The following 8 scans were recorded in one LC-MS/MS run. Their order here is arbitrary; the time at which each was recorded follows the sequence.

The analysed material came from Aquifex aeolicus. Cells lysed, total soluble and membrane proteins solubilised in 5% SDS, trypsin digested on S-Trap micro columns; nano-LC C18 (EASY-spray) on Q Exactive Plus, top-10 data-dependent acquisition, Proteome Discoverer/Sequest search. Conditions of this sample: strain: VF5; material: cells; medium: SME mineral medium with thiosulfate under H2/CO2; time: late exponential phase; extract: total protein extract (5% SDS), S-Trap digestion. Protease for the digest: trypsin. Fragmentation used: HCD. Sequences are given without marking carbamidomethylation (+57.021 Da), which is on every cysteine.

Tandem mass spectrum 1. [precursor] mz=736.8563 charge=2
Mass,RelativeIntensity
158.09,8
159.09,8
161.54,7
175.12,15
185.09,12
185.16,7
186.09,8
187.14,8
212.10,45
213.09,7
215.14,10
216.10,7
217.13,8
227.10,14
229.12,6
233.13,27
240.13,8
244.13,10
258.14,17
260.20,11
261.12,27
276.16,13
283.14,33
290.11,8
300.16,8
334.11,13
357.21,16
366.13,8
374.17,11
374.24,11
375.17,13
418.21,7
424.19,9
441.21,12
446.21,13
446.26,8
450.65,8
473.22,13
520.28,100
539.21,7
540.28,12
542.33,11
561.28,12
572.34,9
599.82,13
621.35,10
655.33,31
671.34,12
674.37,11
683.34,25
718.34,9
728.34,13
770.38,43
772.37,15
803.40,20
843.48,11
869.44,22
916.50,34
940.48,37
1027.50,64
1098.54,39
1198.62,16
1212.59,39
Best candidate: YPNASAVSYPFEK
Chance of being right: 99%
Peak labels:
276.16  y(2)
520.28  y(4)
683.34  y(5)
770.38  y(6)
869.44  y(7)
940.48  y(8)
1027.50  y(9)
1098.54  y(10)
1212.59  y(11)
655.33  y(12) 2+
261.12  b(2)
375.17  b(3)
446.21  b(4)
258.14  y(2)-H2O
772.37  b(8)-H2O
233.13  a(2)
418.21  a(4)
728.34  p-NH3 2+
158.09  int(NA-CO)
186.09  int(NA)
212.10  int(PN)
283.14  int(PNA)
374.17  int(PFE)
441.21  int(PNASA)
540.28  int(PNASAV)
RT (min): 101.4

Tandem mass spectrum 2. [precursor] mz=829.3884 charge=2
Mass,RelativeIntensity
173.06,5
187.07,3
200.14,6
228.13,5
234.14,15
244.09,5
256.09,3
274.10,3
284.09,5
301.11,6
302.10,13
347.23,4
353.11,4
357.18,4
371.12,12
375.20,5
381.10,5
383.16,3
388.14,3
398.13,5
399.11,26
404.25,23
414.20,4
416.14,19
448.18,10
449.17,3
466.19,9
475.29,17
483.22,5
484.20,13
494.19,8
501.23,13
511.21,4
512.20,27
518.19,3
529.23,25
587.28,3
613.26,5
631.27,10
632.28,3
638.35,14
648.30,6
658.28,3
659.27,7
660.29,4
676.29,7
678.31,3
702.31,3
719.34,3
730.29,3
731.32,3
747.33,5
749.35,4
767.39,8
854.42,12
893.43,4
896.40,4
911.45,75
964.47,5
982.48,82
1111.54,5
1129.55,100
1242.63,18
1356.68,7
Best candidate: N[Deamidated]GENLFAGSEYAGLSK
Chance of being right: 95%
Peak labels:
234.14  y(2)
347.23  y(3)
404.25  y(4)
475.29  y(5)
638.35  y(6)
767.39  y(7)
854.42  y(8)
911.45  y(9)
982.48  y(10)
1129.55  y(11)
1242.63  y(12)
1356.68  y(13)
173.06  b(2)
302.10  b(3)
416.14  b(4)
529.23  b(5)
676.29  b(6)
747.33  b(7)
893.43  y(9)-H2O
964.47  y(10)-H2O
1111.54  y(11)-H2O
284.09  b(3)-H2O
398.13  b(4)-H2O
399.11  b(4)-NH3
511.21  b(5)-H2O
512.20  b(5)-NH3
658.28  b(6)-H2O
659.27  b(6)-NH3
274.10  a(3)
388.14  a(4)
501.23  a(5)
648.30  a(6)
719.34  a(7)
187.07  int(GE)
200.14  int(NL-CO)
228.13  int(NL)
244.09  int(EN)
301.11  int(GEN)
357.18  int(ENL)
375.20  int(NLF)
414.20  int(GENL)
RT (min): 127.6

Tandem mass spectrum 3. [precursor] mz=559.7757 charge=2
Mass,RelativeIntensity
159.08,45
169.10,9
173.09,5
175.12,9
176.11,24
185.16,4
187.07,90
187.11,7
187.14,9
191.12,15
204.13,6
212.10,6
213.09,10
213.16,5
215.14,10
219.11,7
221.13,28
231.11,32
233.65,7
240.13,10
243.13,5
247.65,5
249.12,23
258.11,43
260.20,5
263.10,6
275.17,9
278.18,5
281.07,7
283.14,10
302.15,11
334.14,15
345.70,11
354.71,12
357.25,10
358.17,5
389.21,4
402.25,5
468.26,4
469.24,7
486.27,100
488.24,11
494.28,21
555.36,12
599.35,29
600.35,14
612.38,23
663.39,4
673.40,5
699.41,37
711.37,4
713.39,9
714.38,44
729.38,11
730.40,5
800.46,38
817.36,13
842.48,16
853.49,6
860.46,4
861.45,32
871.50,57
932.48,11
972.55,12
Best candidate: DAAFDIPNAGK
Chance of being right: 99%
Peak labels:
204.13  y(2)
275.17  y(3)
389.21  y(4)
486.27  y(5)
599.35  y(6)
714.38  y(7)
861.45  y(8)
932.48  y(9)
187.07  b(2)
258.11  b(3)
187.11  y(2)-NH3
469.24  y(5)-NH3
159.08  a(2)
191.12  int(AF-CO)
212.10  int(PN)
219.11  int(AF)
263.10  int(FD)
283.14  int(PNA)
334.14  int(AFD)
RT (min): 83.9

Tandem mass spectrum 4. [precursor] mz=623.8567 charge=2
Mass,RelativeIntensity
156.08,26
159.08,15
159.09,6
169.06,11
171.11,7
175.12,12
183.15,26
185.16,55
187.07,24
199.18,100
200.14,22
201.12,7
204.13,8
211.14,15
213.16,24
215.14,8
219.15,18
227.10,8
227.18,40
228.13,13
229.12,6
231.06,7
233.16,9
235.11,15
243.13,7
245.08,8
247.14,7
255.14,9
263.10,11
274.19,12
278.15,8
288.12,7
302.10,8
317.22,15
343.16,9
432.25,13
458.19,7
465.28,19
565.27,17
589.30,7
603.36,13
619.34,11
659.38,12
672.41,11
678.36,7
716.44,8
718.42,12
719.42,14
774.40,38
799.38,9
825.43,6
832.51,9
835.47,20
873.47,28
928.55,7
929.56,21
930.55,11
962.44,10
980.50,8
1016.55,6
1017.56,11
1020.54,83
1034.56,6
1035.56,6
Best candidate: IIFVDNIDLGK
Chance of being right: 99%
Peak labels:
204.13  y(2)
317.22  y(3)
432.25  y(4)
659.38  y(6)
774.40  y(7)
873.47  y(8)
1020.54  y(9)
227.18  b(2)
199.18  a(2)
343.16  int(DNI)
458.19  int(DNID)
RT (min): 128.8

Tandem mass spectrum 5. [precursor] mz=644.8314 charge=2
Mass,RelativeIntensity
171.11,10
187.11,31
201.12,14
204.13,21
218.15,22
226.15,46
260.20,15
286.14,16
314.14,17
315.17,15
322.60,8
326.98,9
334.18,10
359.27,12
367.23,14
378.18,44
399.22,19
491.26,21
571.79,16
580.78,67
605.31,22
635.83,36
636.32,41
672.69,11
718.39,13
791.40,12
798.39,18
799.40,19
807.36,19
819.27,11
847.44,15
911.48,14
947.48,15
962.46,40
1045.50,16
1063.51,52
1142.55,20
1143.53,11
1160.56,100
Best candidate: KPTDELNICAK
Chance of being right: 99%
Peak labels:
218.15  y(2)
378.18  y(3)
491.26  y(4)
605.31  y(5)
718.39  y(6)
847.44  y(7)
962.46  y(8)
1063.51  y(9)
1160.56  y(10)
580.78  y(10) 2+
226.15  b(2)
286.14  b(5) 2+
798.39  b(7)
911.48  b(8)
1142.55  b(10)
201.12  y(2)-NH3
1045.50  y(9)-H2O
1143.53  y(10)-NH3
635.83  p-H2O 2+
636.32  p-NH3 2+
314.14  int(PTD)
RT (min): 53.8

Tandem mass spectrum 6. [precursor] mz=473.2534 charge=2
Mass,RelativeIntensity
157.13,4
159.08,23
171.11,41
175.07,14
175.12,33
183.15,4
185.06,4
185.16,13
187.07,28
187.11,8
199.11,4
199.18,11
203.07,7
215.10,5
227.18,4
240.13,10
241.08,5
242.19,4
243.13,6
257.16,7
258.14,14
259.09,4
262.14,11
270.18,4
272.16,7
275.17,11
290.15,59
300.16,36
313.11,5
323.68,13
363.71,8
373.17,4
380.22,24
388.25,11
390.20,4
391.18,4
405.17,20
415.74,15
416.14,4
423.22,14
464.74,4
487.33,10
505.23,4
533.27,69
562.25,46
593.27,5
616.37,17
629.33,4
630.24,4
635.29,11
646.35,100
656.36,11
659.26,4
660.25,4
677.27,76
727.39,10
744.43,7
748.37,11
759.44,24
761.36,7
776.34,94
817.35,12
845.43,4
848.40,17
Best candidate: DAIIKDDR
Chance of being right: 99%
Peak labels:
175.12  y(1)
290.15  y(2)
405.17  y(3)
533.27  y(4)
646.35  y(5)
323.68  y(5) 2+
759.44  y(6)
380.22  y(6) 2+
415.74  y(7) 2+
187.07  b(2)
300.16  b(3)
656.36  b(6)
629.33  y(5)-NH3
159.08  a(2)
272.16  a(3)
464.74  p-NH3 2+
199.18  int(II-CO)
227.18  int(II)
242.19  int(IK)
RT (min): 28.4

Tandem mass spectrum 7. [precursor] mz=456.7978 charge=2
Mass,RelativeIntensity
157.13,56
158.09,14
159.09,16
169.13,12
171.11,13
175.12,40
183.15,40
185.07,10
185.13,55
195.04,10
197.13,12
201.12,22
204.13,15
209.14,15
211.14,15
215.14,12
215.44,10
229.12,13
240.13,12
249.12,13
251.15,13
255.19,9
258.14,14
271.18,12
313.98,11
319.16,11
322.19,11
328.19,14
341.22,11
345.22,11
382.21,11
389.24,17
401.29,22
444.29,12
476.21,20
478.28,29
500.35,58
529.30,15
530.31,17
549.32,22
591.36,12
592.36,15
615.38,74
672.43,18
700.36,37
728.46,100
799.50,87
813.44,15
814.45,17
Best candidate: IAIDVIIR
Chance of being right: 99%
Peak labels:
175.12  y(1)
401.29  y(3)
500.35  y(4)
615.38  y(5)
728.46  y(6)
799.50  y(7)
185.13  b(2)
158.09  y(1)-NH3
271.18  y(2)-NH3
157.13  a(2)
201.12  int(ID-CO)
229.12  int(ID)
328.19  int(IDV)
RT (min): 110.7

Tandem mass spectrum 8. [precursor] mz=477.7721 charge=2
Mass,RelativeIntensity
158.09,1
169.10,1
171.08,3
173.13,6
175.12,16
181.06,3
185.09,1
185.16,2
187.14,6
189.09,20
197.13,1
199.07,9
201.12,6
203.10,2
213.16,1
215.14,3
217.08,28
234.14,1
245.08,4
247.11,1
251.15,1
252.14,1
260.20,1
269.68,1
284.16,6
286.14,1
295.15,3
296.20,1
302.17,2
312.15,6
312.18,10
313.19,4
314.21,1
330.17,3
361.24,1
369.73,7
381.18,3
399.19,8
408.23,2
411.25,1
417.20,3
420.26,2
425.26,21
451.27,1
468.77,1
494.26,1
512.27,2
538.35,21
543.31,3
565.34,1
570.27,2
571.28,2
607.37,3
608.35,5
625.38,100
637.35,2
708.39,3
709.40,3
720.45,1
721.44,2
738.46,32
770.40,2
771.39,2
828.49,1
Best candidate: DTISLLHR
Chance of being right: 99%
Peak labels:
175.12  y(1)
312.18  y(2)
425.26  y(3)
538.35  y(4)
269.68  y(4) 2+
625.38  y(5)
313.19  y(5) 2+
738.46  y(6)
369.73  y(6) 2+
420.26  y(7) 2+
217.08  b(2)
330.17  b(3)
417.20  b(4)
158.09  y(1)-NH3
295.15  y(2)-NH3
408.23  y(3)-NH3
607.37  y(5)-H2O
608.35  y(5)-NH3
720.45  y(6)-H2O
721.44  y(6)-NH3
411.25  y(7)-H2O 2+
199.07  b(2)-H2O
312.15  b(3)-H2O
399.19  b(4)-H2O
512.27  b(5)-H2O
189.09  a(2)
302.17  a(3)
468.77  p-H2O 2+
173.13  int(IS-CO)
187.14  int(TI-CO)
197.13  int(TI-H2O)
201.12  int(IS)
215.14  int(TI)
251.15  int(LH)
296.20  int(ISL-H2O)
314.21  int(ISL)
451.27  int(SLLH)
RT (min): 67.6